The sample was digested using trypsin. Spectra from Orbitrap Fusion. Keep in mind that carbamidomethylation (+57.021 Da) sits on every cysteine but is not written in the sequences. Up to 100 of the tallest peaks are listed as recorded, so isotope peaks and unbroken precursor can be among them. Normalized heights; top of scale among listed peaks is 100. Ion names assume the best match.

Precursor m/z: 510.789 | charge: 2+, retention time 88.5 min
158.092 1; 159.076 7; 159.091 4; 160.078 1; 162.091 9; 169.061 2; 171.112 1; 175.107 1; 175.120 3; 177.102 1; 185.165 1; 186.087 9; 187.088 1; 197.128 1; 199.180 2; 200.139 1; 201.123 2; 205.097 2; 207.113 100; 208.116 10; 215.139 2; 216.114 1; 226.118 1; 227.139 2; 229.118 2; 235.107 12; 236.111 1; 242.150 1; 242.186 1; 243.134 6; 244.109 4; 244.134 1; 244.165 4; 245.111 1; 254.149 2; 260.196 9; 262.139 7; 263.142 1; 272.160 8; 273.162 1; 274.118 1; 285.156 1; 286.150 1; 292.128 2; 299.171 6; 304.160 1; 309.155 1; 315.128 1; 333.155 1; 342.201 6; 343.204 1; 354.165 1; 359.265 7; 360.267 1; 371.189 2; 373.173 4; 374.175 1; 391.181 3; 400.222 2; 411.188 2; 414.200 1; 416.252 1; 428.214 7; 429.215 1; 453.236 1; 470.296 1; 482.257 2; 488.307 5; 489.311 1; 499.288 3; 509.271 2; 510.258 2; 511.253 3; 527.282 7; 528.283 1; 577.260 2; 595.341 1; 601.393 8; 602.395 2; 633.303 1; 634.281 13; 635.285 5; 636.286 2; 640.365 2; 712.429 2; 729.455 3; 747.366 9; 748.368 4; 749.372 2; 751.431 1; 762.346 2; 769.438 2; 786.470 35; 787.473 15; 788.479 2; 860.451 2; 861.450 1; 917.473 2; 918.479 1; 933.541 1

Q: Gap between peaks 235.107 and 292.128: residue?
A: The interval measures 57.021 and matches glycine (G), residue mass 57.021.

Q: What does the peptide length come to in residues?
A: The peptide is 9 residues long.

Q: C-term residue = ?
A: Lysine, symbol K.

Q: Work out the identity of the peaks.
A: y2+ +LK 260.196, y3+ +V 359.265, y4+ +E 488.307, y5+ +L 601.393, y6+ +Q 729.455, y7+ +G 786.470, y8+ +F 933.541, b2+ +SF 235.107, b3+ +G 292.128, y2-H2O+ 242.186, y4-H2O+ 470.296, y6-NH3+ 712.429, y7-NH3+ 769.438, b3-H2O+ 274.118, a2+ 207.113, internal-GQ-CO 158.092, internal-FG-CO 177.102, internal-GQ 186.087, internal-EV-CO 201.123, internal-FG 205.097, internal-LE-CO 215.139, internal-EV 229.118, internal-QL 242.150, internal-LE 243.134, internal-GQL 299.171, internal-FGQ 333.155, internal-LEV 342.201, internal-QLE 371.189, internal-GQLE 428.214, internal-GQ M+1 187.088, a2+ M+1 208.116, b2+ M+1 236.111, internal-LEV M+1 343.204, y3+ M+1 360.267, internal-GQLE M+1 429.215, y4+ M+1 489.311, y5+ M+1 602.395, y7+ M+1 787.473, y7+ M+2 788.479

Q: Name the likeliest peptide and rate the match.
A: SFGQLEVLK
Match probability: 99%
Likely co-fragmented peptide: TGLLGWEDK, 2+, precursor 509.76. Ions: b2+ 159.076, y2+ 262.139, b3+ 272.160, y3+ 391.181, y4+ 577.260, y5+ 634.281, y6+ 747.366, y7+ 860.451, y8+ 917.473